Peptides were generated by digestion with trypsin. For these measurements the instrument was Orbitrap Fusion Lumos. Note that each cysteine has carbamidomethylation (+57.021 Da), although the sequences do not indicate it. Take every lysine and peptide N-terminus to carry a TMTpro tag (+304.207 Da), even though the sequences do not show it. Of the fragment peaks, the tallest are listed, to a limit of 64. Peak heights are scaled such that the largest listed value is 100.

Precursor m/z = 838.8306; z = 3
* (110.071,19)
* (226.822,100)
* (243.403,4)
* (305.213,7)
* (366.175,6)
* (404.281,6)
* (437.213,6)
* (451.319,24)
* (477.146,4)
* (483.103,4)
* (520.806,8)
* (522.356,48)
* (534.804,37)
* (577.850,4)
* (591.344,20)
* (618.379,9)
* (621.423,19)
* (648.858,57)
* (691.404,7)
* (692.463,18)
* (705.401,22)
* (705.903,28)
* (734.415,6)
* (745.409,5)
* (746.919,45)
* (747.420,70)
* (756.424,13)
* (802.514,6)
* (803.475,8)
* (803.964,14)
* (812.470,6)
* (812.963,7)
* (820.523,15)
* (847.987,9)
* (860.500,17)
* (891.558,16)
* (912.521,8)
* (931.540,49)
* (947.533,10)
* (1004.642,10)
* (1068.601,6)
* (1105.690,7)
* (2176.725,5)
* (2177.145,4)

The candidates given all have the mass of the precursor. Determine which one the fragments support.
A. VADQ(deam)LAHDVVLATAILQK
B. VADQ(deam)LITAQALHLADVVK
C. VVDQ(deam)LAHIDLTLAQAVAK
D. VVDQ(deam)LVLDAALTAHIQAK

Option C. Ion types: b and y; matched: 3 for A, 2 for B, 21 for C and 6 for D.

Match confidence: 99%
Labelled peaks: [(747.42, "b4"), (648.86, "b9^2"), (931.54, "b6"), (522.36, "y2"), (746.92, "b11-18^2"), (534.80, "b7^2"), (705.90, "b10^2 isotope"), (451.32, "y1"), (705.40, "b10^2"), (591.34, "b8^2"), (110.07, "H immonium"), (621.42, "y3"), (692.46, "y4"), (860.50, "b5"), (891.56, "y6"), (820.52, "y5"), (803.96, "b12-17^2"), (1004.64, "y7"), (947.53, "b15^2"), (847.99, "b13^2"), (618.38, "b3"), (1105.69, "y8"), (305.21, "intact tag"), (437.21, "int. AHID"), (404.28, "b1"), (812.47, "b12^2"), (366.18, "int. HID"), (1068.60, "b7")]